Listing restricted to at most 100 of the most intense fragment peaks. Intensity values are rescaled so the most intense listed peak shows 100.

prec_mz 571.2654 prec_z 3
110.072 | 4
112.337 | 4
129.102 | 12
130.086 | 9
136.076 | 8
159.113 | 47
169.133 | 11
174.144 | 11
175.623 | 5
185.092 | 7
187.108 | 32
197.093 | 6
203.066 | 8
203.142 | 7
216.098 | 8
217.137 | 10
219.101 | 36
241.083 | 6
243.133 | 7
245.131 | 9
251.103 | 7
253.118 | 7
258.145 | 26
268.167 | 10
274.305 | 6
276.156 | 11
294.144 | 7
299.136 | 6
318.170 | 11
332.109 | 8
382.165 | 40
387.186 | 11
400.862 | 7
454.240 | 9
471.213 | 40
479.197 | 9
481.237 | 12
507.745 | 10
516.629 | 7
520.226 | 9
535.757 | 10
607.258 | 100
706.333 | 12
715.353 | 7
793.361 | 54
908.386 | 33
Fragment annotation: [(276.156, "y2"), (520.226, "y4"), (607.258, "y5"), (706.333, "y6"), (793.361, "y7"), (908.386, "y8"), (187.108, "b2"), (129.102, "y1-H2O"), (130.086, "y1-NH3"), (258.145, "y2-H2O"), (387.186, "y3-H2O"), (268.167, "b3-H2O"), (159.113, "a2"), (203.066, "int DS"), (216.098, "int TN"), (332.109, "int SDE")]
Assignment: VSVTTNTTDSVSDEEK
Conf.: 90%
Modified residues: none | Chemical formula: C68H114N18O33 | Calculated monoisotopic mass: 1710.7796 Da | Precursor error: -3.0 ppm | Matched intensity: 54% | Bond coverage: 7 of 15 | From protein: Dual E2 ubiquitin-conjugating enzyme/E3 ubiquitin-protein ligase BIRC6 (BIRC6, Q9NR09) | Position in protein: 2944-2959 | Taxon: Homo sapiens | Observed mass: 1710.774 Da

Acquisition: The specimen is from Homo sapiens. The protein sample was treated with trypsin for digestion. Fragment ions were generated by HCD.